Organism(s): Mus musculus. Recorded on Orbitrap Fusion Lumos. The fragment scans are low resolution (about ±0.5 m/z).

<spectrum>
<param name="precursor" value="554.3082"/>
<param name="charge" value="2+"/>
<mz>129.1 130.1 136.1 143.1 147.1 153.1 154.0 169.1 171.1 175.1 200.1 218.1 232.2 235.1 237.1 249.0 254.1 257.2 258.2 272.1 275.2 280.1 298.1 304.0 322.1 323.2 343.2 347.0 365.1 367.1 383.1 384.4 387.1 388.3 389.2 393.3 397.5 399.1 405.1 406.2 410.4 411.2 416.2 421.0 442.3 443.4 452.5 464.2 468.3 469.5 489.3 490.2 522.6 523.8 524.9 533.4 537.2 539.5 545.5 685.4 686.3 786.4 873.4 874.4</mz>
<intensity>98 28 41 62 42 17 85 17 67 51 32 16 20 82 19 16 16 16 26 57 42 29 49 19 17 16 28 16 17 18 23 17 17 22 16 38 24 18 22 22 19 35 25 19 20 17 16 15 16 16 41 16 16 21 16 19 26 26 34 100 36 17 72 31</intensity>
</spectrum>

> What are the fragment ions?
147.1 → y1
275.2 → y2
388.3 → y3
489.3 → y4
685.4 → y6
343.2 → y6^2+
786.4 → y7
873.4 → y8
235.1 → b2
322.1 → b3
129.1 → y1-18
257.2 → y2-18
258.2 → y2-17
304.0 → b3-18
405.1 → b4-18
545.5 → p-18^2+
490.2 → y4 M+1
686.3 → y6 M+1
874.4 → y8 M+1

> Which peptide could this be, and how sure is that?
{"SM(ox)STPVTLKK": "99%"}

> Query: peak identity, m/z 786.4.
m/z 786.4 is labelled y7, which refers to the last 7 residues (TPVTLKK), charge 1+.